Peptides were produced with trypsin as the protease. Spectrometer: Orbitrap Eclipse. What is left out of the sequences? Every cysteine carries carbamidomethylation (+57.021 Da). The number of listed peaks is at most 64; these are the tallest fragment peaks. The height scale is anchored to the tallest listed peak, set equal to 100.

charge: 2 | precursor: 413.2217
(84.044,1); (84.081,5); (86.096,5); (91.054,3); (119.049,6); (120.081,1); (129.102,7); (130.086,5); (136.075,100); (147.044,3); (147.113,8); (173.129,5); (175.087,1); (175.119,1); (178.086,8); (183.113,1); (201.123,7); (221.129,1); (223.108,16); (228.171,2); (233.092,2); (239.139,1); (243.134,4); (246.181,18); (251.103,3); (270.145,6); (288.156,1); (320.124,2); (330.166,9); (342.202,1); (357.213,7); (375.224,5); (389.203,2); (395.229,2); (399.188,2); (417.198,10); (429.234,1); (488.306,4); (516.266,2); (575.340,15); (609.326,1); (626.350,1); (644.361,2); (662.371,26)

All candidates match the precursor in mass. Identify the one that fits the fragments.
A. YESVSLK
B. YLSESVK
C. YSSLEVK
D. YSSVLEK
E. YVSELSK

Chosen: C (YSSLEVK). The b and y ion matches total 2 for A, 3 for B, 7 for C, 5 for D and 2 for E.

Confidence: confident
Ion assignments: 147.113 (y1); 246.181 (y2); 375.224 (y3); 488.306 (y4); 575.340 (y5); 662.371 (y6); 251.103 (b2); 129.102 (y1-18); 130.086 (y1-17); 228.171 (y2-18); 357.213 (y3-18); 644.361 (y6-18); 233.092 (b2-18); 320.124 (b3-18); 223.108 (a2); 173.129 (int SL-28); 183.113 (int SL-18); 201.123 (int SL); 243.134 (int LE); 270.145 (int SSL-18); 288.156 (int SSL); 330.166 (int SLE); 342.202 (int LEV); 417.198 (int SSLE); 429.234 (int SLEV); 84.044 (E-18 immonium); 84.081 (K-17 immonium); 86.096 (L/I immonium); 136.075 (Y immonium)